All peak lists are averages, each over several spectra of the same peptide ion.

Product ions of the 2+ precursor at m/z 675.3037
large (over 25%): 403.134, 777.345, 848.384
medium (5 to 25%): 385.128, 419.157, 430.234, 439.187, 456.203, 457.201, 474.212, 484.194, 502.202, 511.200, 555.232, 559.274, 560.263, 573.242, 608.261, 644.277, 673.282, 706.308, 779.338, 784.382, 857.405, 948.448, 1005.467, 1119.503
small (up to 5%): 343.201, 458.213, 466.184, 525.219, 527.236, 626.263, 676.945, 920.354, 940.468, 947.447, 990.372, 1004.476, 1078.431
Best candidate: ETDGVAAM(ox)ESAPR
Confidence: very high, 99%
Alternative assignments: none
Modifications: oxidation on M8
Calculated mass: 1348.5929 Da
Explained intensity: 78%
Backbone bonds with an ion: 10 of 12
Organism: Zea mays
Annotated peaks:
  343.20 y3
  430.23 y4
  559.27 y5
  706.31 y6
  777.35 y7
  848.38 y8
  947.45 y9
  1004.48 y10
  1119.50 y11
  560.26 y11^2
  403.13 b4
  502.20 b5
  573.24 b6
  644.28 b7
  920.35 b9
  1078.43 b11
  784.38 y8-CH4SO
  940.47 y10-CH4SO
  385.13 b4-H2O
  484.19 b5-H2O
  555.23 b6-H2O
  626.26 b7-H2O
  474.21 a5
  419.16 internal AAM(ox)E

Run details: Species of origin: Zea mays. Precursors were fragmented using CID.